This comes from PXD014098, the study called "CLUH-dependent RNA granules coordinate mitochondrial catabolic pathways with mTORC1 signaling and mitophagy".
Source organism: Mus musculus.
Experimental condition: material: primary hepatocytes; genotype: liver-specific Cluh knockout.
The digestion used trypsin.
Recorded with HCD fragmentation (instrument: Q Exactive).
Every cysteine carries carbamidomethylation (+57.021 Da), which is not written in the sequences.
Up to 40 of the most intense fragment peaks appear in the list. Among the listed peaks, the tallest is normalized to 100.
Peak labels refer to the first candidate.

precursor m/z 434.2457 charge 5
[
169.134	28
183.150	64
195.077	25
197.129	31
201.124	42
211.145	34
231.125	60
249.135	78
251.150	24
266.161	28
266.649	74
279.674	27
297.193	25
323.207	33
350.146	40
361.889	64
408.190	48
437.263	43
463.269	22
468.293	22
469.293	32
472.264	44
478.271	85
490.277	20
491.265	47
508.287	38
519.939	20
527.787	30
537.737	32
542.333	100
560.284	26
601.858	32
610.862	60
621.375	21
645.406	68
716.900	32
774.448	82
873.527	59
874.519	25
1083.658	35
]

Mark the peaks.
645.406 → y5
323.207 → y5++
774.448 → y6
873.527 → y7
437.263 → y7++
1083.658 → y9
542.333 → y9++
361.889 → y9+++
610.862 → y10++
716.900 → y12++
478.271 → y12+++
266.161 → b2
508.287 → b4
621.375 → b5
601.858 → y10-H2O++
249.135 → b2-NH3
490.277 → b4-H2O
491.265 → b4-NH3
183.150 → PI-CO internal
211.145 → PI internal
251.150 → HL internal
350.146 → PDH internal
560.284 → PDHPI internal

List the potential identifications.
KHLEINPDHPIVETLRQK (99%)

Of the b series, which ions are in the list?
b2, b4 and b5.

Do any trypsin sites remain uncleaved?
The sequence shows 2: after K1 and R16.

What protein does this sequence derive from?
Heat shock protein HSP 90-beta (Hsp90ab1, P11499), residues 624 to 641.

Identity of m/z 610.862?
m/z 610.862 is labelled y10++, which refers to the last 10 residues (HPIVETLRQK), charge 2+.